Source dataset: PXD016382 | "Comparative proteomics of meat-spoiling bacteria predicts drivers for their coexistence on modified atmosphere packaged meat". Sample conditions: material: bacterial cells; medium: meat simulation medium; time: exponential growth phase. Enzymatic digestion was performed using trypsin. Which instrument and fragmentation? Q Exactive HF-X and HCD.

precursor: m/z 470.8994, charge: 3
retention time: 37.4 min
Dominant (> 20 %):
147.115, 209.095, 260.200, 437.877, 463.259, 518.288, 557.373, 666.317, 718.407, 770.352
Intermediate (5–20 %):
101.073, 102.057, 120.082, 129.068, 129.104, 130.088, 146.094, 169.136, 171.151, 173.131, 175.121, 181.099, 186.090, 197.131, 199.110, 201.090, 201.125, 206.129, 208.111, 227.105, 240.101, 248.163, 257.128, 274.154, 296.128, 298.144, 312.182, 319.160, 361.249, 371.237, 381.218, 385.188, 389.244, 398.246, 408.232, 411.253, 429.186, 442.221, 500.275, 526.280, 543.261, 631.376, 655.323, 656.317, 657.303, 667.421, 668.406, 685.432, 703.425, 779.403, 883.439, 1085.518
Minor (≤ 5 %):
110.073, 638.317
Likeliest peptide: VPEAMIDEDVHR
Confidence: 0.99
Chemical formula: C59H95N17O21S | Precursor mass error: +10.9 ppm | Bonds covered: 10 of 11 | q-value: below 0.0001
Ions assigned: y(1) at 175.121, y(2) at 312.182, y(3) at 411.253, y(3)++ at 206.129, y(4) at 526.280, y(5) at 655.323, y(6) at 770.352, y(7) at 883.439, y(7)++ at 442.221, y(9) at 1085.518, y(9)++ at 543.261, y(11)++ at 656.317, y(11)+++ at 437.877, b(2) at 197.131, y(5)-H2O++ at 319.160, a(2) at 169.136, Imm-E at 102.057, Imm-H at 110.073